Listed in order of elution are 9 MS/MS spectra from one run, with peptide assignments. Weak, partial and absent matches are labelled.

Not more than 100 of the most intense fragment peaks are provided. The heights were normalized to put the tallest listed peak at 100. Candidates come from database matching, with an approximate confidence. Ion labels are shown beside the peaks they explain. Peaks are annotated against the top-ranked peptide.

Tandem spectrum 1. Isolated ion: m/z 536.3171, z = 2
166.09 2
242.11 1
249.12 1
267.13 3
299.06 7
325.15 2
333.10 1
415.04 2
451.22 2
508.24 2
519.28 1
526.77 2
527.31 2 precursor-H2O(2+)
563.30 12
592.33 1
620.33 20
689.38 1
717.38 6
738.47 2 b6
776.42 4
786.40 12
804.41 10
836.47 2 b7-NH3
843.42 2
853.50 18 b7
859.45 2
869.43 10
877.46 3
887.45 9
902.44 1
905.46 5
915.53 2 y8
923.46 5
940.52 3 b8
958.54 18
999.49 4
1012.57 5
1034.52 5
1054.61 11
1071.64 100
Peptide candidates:
- RPRLSKDSI (confidence 90%)

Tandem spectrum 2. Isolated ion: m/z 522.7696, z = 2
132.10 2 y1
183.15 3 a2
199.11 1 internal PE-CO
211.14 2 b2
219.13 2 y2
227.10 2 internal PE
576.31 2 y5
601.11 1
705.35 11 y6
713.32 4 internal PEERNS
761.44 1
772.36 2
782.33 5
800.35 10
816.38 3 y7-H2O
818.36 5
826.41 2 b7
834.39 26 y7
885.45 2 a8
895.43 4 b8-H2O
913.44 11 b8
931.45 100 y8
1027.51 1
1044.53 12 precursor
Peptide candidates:
- LPEERNSSL (confidence 99%)

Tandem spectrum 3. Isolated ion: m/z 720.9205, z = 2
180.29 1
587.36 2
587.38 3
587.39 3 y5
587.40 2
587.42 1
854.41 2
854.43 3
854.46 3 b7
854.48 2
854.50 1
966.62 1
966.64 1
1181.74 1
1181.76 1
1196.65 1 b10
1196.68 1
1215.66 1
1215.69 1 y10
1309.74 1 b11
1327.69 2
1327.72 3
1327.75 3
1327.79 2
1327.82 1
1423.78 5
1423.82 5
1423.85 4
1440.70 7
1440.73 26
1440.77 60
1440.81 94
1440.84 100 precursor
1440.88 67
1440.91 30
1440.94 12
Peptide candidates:
- KPRYPPDSVRLL (confidence 90%)

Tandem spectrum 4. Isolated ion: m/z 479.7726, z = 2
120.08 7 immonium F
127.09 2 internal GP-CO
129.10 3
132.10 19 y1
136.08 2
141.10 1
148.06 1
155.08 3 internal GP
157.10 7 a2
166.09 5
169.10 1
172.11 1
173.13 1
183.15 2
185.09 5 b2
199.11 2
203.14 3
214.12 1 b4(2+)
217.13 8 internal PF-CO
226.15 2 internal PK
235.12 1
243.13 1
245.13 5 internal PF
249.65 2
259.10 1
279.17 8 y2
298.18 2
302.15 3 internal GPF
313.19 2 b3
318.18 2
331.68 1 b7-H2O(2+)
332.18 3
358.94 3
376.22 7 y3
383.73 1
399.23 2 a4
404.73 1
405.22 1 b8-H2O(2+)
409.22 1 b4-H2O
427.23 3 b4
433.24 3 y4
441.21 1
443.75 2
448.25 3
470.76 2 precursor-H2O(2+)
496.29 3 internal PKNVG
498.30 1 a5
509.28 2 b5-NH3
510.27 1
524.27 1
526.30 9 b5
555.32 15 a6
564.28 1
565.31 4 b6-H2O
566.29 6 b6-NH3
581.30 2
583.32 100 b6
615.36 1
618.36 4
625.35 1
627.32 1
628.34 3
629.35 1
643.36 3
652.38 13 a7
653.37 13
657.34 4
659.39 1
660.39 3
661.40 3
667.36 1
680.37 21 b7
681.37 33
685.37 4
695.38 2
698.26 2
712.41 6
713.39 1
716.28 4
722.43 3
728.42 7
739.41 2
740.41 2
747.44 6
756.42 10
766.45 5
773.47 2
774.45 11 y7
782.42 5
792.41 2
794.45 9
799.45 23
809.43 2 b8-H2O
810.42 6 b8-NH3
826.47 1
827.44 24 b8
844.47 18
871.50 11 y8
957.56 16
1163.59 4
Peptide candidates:
- SPKNVGPFL (confidence 99%)

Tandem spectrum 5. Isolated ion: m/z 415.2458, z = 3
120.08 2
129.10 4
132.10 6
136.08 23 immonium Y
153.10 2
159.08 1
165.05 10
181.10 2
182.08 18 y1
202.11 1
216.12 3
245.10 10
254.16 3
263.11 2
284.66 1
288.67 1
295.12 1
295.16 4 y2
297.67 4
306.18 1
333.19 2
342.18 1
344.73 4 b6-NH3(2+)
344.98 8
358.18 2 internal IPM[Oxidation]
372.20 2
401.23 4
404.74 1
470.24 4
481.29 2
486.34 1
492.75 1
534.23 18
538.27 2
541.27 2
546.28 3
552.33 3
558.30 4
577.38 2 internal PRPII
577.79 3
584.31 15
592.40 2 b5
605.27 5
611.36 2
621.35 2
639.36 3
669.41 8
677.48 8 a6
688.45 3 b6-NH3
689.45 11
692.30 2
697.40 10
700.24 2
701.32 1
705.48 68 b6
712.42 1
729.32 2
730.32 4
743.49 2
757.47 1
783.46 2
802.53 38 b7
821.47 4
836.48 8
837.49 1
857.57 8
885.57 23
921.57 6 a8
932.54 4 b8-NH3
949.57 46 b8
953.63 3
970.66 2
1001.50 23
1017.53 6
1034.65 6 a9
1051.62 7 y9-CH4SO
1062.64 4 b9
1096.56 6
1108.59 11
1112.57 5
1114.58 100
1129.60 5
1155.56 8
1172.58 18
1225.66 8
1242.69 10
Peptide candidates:
- KPRPIIPM[Oxidation]LY (confidence 98%)

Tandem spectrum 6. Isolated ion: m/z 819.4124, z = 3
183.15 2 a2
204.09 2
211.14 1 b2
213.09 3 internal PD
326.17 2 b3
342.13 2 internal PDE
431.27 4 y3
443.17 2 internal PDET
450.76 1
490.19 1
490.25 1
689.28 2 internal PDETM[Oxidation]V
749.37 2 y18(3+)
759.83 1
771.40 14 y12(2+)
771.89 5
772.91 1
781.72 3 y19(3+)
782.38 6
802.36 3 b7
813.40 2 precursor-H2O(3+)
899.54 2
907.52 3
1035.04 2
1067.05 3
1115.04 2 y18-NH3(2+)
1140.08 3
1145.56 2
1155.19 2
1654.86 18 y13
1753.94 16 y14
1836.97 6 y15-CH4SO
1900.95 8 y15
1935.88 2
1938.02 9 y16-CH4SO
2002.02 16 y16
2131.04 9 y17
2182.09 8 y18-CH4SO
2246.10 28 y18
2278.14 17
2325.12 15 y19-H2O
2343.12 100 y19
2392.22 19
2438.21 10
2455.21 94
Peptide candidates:
- IPDETM[Oxidation]VIGNYRTQLYDKQR (confidence 90%)

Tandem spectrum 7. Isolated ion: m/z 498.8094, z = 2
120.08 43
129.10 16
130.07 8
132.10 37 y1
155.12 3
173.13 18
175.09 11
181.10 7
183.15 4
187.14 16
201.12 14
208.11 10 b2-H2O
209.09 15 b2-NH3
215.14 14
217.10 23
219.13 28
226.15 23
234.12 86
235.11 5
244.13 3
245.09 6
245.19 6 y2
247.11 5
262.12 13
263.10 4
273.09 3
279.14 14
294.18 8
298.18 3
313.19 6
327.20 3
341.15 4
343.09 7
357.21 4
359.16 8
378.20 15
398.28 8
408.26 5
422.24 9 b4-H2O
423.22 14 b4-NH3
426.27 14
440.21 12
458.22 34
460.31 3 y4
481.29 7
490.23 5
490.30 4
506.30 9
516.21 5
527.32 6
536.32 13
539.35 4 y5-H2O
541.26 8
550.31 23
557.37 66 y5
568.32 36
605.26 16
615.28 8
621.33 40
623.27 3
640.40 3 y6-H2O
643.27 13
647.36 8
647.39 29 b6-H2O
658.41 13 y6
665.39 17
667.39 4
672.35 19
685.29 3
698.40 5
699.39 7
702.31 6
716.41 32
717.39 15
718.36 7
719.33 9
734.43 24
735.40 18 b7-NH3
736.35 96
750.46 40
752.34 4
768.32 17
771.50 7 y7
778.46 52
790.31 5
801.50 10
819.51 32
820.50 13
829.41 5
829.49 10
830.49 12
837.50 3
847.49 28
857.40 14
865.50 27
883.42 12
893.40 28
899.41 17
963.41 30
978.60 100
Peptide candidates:
- QPLTPKSIL (confidence 99%)

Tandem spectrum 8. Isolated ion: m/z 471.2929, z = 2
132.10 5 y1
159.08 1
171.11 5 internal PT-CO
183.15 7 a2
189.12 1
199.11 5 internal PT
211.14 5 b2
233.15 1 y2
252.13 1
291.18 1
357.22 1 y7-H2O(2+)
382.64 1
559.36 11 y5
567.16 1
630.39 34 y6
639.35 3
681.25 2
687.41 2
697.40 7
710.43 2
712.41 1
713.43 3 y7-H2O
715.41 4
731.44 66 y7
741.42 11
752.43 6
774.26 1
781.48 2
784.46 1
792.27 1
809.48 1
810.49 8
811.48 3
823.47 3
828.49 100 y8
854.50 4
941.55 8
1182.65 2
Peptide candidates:
- LPTAGRLTL (confidence 50%)
- LPTAGRLTI (confidence 50%)
Leucine and isoleucine cannot be told apart here.

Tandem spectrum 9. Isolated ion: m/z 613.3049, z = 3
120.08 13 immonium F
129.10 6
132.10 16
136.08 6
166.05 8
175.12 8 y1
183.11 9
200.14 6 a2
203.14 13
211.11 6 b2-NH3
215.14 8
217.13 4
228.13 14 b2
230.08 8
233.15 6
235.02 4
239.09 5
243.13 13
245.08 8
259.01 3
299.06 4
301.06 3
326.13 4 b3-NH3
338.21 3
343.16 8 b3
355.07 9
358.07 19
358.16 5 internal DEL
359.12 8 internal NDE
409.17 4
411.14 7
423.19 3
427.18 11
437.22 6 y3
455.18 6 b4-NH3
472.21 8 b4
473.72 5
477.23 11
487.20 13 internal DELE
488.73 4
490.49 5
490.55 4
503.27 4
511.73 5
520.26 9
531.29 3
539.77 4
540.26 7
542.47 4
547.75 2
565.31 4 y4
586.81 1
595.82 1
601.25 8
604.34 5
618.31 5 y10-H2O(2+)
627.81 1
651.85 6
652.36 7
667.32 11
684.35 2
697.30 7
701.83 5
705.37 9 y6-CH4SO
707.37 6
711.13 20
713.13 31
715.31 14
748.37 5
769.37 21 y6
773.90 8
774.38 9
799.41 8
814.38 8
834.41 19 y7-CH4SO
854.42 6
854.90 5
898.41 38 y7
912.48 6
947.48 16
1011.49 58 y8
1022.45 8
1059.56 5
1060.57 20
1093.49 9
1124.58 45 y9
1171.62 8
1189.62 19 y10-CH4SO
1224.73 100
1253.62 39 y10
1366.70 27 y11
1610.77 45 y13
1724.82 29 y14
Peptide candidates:
- LNDELEIIEGM[Oxidation]KFDR (confidence 99%)

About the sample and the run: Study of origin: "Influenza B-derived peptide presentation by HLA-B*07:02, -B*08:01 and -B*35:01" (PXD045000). The specimen is from Homo sapiens. Sample conditions: strain: C1R.B*07:02; material: B-lymphoblastoid cells; genotype: transfected with HLA-B*07:02; treatment: uninfected; extract: HLA class I peptides immunopurified with W6/32 antibody; fraction: pool 9. These peptides were analyzed without prior protease digestion. Acquired on Q Exactive.